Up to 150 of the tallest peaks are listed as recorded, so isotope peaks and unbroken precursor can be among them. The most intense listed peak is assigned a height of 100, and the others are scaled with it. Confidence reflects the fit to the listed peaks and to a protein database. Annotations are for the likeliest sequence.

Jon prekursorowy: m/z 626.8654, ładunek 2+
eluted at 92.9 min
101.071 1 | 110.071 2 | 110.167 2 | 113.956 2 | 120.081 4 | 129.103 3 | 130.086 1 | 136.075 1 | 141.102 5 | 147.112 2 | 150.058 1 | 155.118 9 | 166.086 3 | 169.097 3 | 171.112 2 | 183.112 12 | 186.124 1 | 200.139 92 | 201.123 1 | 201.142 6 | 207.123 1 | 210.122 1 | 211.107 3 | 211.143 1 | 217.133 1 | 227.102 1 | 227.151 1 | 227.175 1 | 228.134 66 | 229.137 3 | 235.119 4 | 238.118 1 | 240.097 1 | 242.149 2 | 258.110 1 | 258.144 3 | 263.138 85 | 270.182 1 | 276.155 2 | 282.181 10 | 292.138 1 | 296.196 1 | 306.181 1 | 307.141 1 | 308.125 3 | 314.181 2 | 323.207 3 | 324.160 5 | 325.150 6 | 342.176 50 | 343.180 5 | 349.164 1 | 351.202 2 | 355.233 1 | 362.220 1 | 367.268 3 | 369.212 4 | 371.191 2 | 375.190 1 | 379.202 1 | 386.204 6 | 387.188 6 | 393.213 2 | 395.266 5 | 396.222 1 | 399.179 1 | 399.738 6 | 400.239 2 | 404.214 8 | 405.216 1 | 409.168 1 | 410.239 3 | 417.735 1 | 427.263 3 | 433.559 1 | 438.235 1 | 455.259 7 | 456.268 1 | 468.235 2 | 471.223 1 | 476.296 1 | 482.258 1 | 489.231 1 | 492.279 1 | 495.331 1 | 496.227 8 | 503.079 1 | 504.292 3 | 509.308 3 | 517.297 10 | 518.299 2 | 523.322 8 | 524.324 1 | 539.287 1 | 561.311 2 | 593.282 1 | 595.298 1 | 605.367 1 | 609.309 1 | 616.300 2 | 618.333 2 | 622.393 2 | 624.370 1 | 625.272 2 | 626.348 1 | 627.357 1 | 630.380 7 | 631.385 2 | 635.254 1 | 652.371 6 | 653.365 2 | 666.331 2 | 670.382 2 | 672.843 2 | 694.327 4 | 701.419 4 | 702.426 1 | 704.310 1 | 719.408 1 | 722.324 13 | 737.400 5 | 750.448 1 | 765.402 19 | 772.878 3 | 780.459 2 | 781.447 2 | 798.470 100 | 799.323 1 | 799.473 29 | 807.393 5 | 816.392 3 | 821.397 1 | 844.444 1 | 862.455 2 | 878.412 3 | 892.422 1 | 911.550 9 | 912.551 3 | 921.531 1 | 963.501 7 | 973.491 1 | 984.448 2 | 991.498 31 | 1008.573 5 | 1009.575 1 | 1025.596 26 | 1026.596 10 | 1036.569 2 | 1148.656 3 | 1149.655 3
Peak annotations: 101.071 immonium Q, 129.103 y1-18, 130.086 y1-17, 141.102 internal-PA-28, 147.112 y1, 169.097 internal-PA, 200.139 a2, 201.142 a2 iso1, 210.122 b2-18, 211.107 b2-17, 211.143 internal-IP, 227.175 internal-LL, 228.134 b2, 229.137 b2 iso1, 240.097 internal-QE-18, 242.149 internal-LQ, 258.110 internal-QE, 258.144 y2-18, 276.155 y2, 282.181 internal-IPA, 314.181 a3, 325.150 b3-17, 342.176 b3, 343.180 b3 iso1, 355.233 internal-LLQ, 371.191 internal-LQE, 386.204 y3-18, 387.188 y3-17, 395.266 internal-IPAL, 396.222 internal-NIPA, 399.738 y7^2, 400.239 y7^2 iso1, 404.214 y3, 405.216 y3 iso1, 427.263 a4, 438.235 b4-17, 455.259 b4, 504.292 y9-18^2, 517.297 y4, 518.299 y4 iso1, 523.322 internal-PALLQ, 524.324 internal-PALLQ iso1, 630.380 y5, 631.385 y5 iso1, 701.419 y6, 702.426 y6 iso1, 719.408 b7-17, 780.459 y7-18, 781.447 y7-17, 798.470 y7, 799.473 y7 iso1, 911.550 y8, 912.551 y8 iso1, 1008.573 y9-17, 1009.575 y9-17 iso1, 1025.596 y9, 1026.596 y9 iso1
Likeliest peptide: NINIPALLQEK
Confidence in the match: almost certain
Not ruled out: n/a
Modifications: none | Elemental formula: C56H97N15O17 | Calculated monoisotopic mass: 1251.7187 Da | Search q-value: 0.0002 | Species: Homo sapiens | Precursor neutral mass: 1251.716 Da

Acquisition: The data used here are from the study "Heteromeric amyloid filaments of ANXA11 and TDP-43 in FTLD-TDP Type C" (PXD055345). Species sampled: Homo sapiens. Experimental condition: material: prefrontal cortex, sarkosyl-insoluble filament extract; clinical group: FTLD-TDP type C; extract: sarkosyl-insoluble, chymotrypsin digest; fraction: 4. Digestion was done with chymotrypsin. The instrument in this experiment was Q Exactive Plus; ions were fragmented by HCD.